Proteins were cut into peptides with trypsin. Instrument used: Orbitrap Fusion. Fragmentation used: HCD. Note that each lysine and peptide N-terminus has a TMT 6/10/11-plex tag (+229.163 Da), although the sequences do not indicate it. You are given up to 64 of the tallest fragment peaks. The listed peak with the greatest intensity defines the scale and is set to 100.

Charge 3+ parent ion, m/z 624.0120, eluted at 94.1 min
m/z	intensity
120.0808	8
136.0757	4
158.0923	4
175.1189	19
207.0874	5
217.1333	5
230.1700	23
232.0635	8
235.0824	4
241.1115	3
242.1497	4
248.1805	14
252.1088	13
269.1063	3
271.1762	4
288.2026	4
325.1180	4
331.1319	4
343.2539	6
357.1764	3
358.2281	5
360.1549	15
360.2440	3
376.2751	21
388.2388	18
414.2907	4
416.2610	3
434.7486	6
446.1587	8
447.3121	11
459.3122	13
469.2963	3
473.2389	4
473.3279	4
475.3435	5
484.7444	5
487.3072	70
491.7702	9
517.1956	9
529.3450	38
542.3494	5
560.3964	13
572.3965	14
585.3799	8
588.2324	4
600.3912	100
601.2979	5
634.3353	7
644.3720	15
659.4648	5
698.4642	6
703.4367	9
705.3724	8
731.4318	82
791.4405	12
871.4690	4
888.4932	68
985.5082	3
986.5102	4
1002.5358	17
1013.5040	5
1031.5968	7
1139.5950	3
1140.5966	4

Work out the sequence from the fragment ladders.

Neutral precursor mass: 1869.014 Da, from m/z 624.0120 at charge 3+.

The y series is read from the C-terminus and starts from water plus a proton (19.018):
y1 175.1189: +156.1011 = R
y2 288.2026: +113.0837 = L/I
y3 416.2610: +128.0584 = Q
y4 529.3450: +113.0840 = L/I
y5 644.3720: +115.0270 = D
y6 791.4405: +147.0685 = F
y7 888.4932: +97.0527 = P
y8 1002.5358: +114.0426 = N
y9 1139.5950: +137.0592 = H
Last y ion to whole peptide (MH+): 730.43 = unidentified residues

b ladder, read from the N-terminal end, beginning with a proton (1.007):
b2 388.2388: +387.2315 = tentatively A + S, or G + T, after taking off the terminal +229.16, order unknown
b3 487.3072: +99.0684 = V
b4 600.3912: +113.0840 = L/I
b5 731.4318: +131.0406 = M

Result: <gap 387.2315>VLMHNPFDLQLR, incomplete where a mass is shown. Each L may be isoleucine.

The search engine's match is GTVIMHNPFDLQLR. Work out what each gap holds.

[TMT6plex]-GT weighs 387.232, for the gap of 387.2315.
The peptide's calculated mass is 1869.013 Da.

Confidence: high, 99%
Assignments: immonium F = 120.0808 | y1-NH3 = 158.0923 | y1 = 175.1189 | cleaved tag = 230.1700 | int MH-CO = 241.1115 | int LQ = 242.1497 | int HN = 252.1088 | int MH = 269.1063 | y2-NH3 = 271.1762 | y2 = 288.2026 | int DLQ = 357.1764 | int PFD = 360.1549 | a2 = 360.2440 | b2 = 388.2388 | y3 = 416.2610 | b6 2+ = 434.7486 | a3 = 459.3122 | b3-H2O = 469.2963 | int PFDL = 473.2389 | b3 = 487.3072 | b7 2+ = 491.7702 | y4 = 529.3450 | a4 = 572.3965 | b4 = 600.3912 | int PFDLQ = 601.2979 | y5 = 644.3720 | a5 = 703.4367 | b5 = 731.4318 | y6 = 791.4405 | y7-NH3 = 871.4690 | y7 = 888.4932 | y8-NH3 = 985.5082 | y8-NH3 M+1 = 986.5102 | y8 = 1002.5358 | y9 = 1139.5950 | y9 M+1 = 1140.5966